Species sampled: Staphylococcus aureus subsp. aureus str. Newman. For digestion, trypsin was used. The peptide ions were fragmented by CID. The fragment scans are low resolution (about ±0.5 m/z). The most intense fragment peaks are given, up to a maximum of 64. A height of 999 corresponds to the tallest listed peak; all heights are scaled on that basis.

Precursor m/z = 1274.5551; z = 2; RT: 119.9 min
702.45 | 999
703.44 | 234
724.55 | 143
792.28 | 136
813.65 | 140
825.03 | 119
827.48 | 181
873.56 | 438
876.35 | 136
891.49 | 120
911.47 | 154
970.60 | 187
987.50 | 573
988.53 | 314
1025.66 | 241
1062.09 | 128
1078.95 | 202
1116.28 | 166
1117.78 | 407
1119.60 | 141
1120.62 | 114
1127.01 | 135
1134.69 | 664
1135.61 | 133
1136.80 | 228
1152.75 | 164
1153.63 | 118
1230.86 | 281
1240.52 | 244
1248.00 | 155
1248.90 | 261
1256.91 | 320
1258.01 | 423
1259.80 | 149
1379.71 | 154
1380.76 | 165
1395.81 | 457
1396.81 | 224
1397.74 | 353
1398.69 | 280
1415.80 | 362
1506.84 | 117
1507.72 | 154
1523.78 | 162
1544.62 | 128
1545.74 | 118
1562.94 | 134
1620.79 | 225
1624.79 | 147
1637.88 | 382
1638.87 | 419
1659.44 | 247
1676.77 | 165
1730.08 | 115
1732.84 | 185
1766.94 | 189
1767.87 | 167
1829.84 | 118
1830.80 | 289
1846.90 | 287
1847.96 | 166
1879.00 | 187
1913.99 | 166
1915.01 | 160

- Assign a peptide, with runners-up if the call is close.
  MNFNQFENQNFFNGNPSDTFK[+8.0142] (99%)

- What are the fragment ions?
  702.45 is y6, 703.44 is y6 isotope, 873.56 is y8, 911.47 is b7, 970.60 is y9-17, 987.50 is y9, 988.53 is y9 isotope, 1025.66 is b8, 1134.69 is y10, 1153.63 is b9, 1395.81 is y12, 1396.81 is y12 isotope, 1506.84 is y13-17, 1523.78 is y13, 1637.88 is y14, 1638.87 is y14 isotope, 1732.84 is b14, 1766.94 is y15, 1767.87 is y15 isotope, 1829.84 is b15-17, 1846.90 is b15, 1847.96 is b15 isotope, 1913.99 is y16, 1915.01 is y16 isotope

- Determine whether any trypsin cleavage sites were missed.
  None were missed.

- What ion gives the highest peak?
  The ion y6 accounts for m/z 702.45: the last 6 residues (PSDTFK), charge 1+.